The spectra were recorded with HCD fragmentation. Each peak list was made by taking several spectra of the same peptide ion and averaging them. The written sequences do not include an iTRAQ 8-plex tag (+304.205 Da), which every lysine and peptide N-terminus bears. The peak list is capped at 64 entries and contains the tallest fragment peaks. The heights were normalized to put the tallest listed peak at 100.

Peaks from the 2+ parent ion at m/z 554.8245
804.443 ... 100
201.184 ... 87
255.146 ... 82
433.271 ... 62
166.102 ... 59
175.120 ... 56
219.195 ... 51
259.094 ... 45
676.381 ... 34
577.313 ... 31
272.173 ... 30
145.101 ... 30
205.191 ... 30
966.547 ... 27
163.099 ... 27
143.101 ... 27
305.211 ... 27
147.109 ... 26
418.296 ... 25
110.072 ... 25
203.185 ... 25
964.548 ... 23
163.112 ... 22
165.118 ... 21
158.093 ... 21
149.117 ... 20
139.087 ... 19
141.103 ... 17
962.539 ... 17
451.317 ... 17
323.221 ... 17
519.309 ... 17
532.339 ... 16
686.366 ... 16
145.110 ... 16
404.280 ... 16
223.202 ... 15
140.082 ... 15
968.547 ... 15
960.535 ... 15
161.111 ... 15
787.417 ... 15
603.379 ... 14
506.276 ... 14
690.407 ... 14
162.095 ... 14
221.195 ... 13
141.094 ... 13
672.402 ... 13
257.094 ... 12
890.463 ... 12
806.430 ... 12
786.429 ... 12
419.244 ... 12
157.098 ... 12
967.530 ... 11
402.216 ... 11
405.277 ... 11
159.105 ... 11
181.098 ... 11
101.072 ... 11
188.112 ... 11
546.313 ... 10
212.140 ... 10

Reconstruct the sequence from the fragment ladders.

The uncharged mass of the precursor at m/z 554.8245 (2+) is 1107.634 Da.

y ions, from the C-terminus, starting at water plus a proton (19.018):
y1 175.120: +156.102 = R
y2 272.173: +97.053 = P
y3 419.244: +147.071 = F
y4 506.276: +87.032 = S
y5 577.313: +71.037 = A
y6 676.381: +99.068 = V
From the last y ion to the intact peptide (MH+): 432.26 = Q with the terminal +304.21

b ladder, starting at 1.007 for a proton, read from the N-terminus:
b1 433.271: +432.264 = Q with the terminal +304.21
b2 532.339: +99.068 = V
b3 603.379: +71.040 = A
b4 690.407: +87.028 = S
Delta (MH+ - H2O - last b): 400.22 = an open gap

Match: QVASFPR, calculated mass 1107.634 Da.

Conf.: 0.99
Labelled peaks:
175.12,y1
272.17,y2
419.24,y3
506.28,y4
577.31,y5
676.38,y6
433.27,b1
532.34,b2
603.38,b3
690.41,b4
158.09,y1-NH3
255.15,y2-NH3
402.22,y3-NH3
672.40,b4-H2O
405.28,a1
546.31,precursor-NH3(2+)
101.07,imm Q
305.21,whole tag